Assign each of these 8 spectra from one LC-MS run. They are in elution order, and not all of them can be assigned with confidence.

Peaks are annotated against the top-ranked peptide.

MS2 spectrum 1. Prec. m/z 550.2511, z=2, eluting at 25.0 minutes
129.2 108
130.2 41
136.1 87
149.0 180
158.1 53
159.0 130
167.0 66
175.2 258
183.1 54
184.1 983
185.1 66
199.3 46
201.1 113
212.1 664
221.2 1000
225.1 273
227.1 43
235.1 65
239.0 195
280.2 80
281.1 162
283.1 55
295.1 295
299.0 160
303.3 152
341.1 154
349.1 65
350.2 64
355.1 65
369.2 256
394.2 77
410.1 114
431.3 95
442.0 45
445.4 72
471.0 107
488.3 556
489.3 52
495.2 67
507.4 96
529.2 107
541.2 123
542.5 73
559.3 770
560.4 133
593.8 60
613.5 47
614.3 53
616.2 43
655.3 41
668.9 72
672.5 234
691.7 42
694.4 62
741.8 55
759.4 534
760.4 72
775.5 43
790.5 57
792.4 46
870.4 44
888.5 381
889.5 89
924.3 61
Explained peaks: nothing assigned
Ranked matches: unassigned

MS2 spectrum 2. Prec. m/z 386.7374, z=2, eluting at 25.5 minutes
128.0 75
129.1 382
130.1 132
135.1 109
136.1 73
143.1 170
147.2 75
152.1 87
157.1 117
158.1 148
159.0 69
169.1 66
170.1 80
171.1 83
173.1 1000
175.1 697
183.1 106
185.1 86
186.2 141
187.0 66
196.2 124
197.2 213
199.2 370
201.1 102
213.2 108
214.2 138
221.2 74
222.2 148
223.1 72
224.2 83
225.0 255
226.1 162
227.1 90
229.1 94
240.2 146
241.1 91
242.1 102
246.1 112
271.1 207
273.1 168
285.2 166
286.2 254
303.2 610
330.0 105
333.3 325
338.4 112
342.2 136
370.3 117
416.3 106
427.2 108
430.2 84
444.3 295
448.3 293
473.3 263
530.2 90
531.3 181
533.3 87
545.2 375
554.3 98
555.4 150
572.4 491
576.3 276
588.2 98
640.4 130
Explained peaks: 175.1 y(1) +R, 303.2 y(2) +Q, 416.3 y(3) +L, 473.3 y(4) +G, 572.4 y(5) +V, 201.1 b(2) +LS, 157.1 y(1)-18, 285.2 y(2)-18, 183.1 b(2)-18, 173.1 a(2)
Ranked matches:
  LSVGLQR [probable]
Calculated mass: 771.4603 Da
Order taken from the database: L1-S2

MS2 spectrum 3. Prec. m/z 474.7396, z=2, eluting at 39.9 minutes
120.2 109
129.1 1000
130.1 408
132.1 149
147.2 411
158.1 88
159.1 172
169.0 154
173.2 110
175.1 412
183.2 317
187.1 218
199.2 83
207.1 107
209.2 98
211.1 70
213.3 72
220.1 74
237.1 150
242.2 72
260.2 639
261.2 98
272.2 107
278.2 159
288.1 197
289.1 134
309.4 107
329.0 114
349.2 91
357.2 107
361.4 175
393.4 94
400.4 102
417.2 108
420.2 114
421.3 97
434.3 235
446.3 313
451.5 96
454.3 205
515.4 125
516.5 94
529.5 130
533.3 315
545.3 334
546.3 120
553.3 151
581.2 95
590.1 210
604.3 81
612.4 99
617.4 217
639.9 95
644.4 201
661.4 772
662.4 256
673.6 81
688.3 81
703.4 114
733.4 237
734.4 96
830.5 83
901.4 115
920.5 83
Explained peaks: 175.1 y(1) +R, 434.3 y(4) +GAM, 533.3 y(5) +V, 661.4 y(6) +Q, 288.1 b(2) +TW, 158.1 y(1)-17, 417.2 y(4)-17, 644.4 y(6)-17, 260.2 a(2), 159.1 imm. W, 662.4 y(6) 13C
Ranked matches:
  TWQVGAMR [favoured]

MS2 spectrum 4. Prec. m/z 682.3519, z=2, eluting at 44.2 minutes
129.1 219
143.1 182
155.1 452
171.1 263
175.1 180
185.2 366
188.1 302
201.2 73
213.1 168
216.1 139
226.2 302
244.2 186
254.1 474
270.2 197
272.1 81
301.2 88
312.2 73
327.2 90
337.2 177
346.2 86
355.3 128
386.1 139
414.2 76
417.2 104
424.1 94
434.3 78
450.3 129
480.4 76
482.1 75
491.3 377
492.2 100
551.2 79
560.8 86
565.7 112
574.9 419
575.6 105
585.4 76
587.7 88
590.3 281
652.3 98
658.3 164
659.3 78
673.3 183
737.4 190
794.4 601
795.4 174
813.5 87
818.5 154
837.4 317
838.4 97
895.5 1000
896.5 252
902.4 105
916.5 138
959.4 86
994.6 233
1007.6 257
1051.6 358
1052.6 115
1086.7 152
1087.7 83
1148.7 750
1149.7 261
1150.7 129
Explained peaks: 175.1 y(1) +R, 434.3 y(4) +ATS, 491.3 y(5) +G, 590.3 y(6) +V, 737.4 y(7) +F, 794.4 y(8) +G, 895.5 y(9) +T, 994.6 y(10) +V, 1051.6 y(11) +G, 1148.7 y(12) +P, 574.9 y(12)^2, 216.1 b(2) +NT, 244.2 y(2)-18, 346.2 y(3)-17, 417.2 y(4)-17, 188.1 a(2), 673.3 p-18^2, 492.2 y(5) 13C, 795.4 y(8) 13C, 896.5 y(9) 13C, 1052.6 y(11) 13C, 1149.7 y(12) 13C
Ranked matches:
  NTPGVTGFVGATSR [probable]
Calculated mass: 1362.6892 Da
Order taken from the database: N1-T2, A11-S13

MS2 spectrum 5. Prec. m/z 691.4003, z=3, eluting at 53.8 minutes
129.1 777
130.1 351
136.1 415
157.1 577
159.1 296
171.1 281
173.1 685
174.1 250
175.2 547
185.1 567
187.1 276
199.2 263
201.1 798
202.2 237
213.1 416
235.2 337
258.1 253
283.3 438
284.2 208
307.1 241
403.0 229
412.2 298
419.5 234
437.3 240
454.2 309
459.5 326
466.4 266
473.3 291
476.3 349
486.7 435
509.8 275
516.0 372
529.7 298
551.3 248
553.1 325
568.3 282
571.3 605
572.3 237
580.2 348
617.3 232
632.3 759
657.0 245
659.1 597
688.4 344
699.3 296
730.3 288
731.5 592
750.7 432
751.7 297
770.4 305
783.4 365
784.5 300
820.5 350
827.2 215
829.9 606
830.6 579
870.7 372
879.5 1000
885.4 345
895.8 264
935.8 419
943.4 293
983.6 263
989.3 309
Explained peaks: 476.3 y(5), 632.3 y(7) +GV, 731.5 y(8) +V, 830.6 y(9) +V, 943.4 y(10) +L, 185.1 b(2) +AL, 419.5 b(4) +PH, 459.5 b(9)^2, 571.3 b(17)^3, 129.1 y(1)-18, 187.1 y(2)-17, 157.1 a(2)
Ranked matches:
  ALPHADKPSVLLVVGVNGTGK [probable]
Calculated mass: 2071.1790 Da
Order taken from the database: A1-L2, P3-H4, A5-S9, V10-L11, G15-V16, G18-K21

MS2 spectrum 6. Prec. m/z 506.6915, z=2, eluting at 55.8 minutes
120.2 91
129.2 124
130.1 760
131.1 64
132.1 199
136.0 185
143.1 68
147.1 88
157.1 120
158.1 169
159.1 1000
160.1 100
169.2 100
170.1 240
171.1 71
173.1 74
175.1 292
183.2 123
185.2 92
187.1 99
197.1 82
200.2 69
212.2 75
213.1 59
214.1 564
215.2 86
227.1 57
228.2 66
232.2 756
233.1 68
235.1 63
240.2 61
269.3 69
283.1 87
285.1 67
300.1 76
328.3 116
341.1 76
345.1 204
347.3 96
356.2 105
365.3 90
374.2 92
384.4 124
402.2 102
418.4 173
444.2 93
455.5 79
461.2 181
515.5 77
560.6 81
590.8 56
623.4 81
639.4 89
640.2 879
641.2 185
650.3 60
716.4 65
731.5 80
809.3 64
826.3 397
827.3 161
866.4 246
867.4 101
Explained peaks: nothing assigned
Ranked matches: no confident match

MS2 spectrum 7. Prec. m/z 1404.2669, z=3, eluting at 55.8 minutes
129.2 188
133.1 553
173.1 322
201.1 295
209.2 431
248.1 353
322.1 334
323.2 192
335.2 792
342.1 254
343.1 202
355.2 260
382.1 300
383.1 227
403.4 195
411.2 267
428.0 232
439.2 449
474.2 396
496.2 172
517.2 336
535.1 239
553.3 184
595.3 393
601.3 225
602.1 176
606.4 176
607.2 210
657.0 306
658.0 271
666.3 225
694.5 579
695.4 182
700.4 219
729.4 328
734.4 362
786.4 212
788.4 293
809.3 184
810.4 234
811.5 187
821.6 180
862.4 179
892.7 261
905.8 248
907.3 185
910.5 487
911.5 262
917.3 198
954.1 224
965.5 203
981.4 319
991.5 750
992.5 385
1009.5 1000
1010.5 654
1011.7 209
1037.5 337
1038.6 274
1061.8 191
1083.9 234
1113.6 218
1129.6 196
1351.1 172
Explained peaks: nothing assigned
Ranked matches: none found

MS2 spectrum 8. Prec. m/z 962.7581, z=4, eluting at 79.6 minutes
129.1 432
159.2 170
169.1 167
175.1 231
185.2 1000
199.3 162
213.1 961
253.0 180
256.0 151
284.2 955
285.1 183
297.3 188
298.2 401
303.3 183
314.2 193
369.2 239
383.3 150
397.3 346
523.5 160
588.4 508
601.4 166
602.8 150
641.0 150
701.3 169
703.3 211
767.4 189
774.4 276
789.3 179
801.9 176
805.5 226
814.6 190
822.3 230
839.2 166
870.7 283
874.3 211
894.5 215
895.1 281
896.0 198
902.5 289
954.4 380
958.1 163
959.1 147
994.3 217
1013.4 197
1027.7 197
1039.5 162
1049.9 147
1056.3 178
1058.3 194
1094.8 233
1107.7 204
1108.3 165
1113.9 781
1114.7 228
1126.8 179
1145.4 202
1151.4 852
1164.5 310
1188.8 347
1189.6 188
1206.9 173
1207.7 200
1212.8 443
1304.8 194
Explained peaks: 175.1 y(1) +R, 588.4 y(5), 703.3 y(6) +D, 523.5 y(9)^2 +QVD, 1207.7 y(21)^2, 159.2 b(2) +GT, 1304.8 b(13), 383.3 b(5)-18, 958.1 p-18^4
Ranked matches:
  GTGQGLNLVDSVYERLLAERIIFLGSQVDDDIANR as its M+1 isotope [outside chance]

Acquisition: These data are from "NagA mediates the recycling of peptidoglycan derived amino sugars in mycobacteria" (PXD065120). Source organism: Mycolicibacterium smegmatis. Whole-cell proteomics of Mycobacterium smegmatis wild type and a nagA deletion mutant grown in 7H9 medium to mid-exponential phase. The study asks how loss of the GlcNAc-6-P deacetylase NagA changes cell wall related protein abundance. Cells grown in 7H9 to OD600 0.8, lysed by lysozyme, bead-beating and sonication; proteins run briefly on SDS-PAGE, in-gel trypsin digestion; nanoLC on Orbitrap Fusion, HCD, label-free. Proteolysis: trypsin. The instrument was Orbitrap Fusion. Fragment masses are of low resolution, good to about 0.5 m/z.